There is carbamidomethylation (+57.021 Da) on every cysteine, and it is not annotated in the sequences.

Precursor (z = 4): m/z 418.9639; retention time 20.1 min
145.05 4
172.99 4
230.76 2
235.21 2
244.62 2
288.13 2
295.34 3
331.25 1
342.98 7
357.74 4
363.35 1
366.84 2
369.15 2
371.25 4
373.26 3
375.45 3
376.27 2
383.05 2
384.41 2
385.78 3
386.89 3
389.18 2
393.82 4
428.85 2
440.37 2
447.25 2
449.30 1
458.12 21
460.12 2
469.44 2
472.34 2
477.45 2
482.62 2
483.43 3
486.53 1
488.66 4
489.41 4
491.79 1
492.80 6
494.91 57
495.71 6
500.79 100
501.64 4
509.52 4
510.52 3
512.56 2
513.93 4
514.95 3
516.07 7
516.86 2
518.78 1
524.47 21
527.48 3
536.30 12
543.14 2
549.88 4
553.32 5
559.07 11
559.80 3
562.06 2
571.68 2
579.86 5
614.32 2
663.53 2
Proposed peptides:
1. DQEKALEEEIEALR [moderate]
Annotation: 494.91 y8++, 373.26 b3, 483.43 b4-H2O

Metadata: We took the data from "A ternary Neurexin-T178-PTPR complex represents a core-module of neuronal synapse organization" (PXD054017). Species in the dataset: Mus musculus and Rattus norvegicus. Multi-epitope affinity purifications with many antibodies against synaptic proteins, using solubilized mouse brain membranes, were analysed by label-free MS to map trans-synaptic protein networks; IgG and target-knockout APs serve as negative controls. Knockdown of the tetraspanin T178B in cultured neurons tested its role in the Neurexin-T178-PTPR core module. The peptides come from proteins digested with trypsin. Ions fragmented via CID. Fragment tolerance: 0.5 m/z.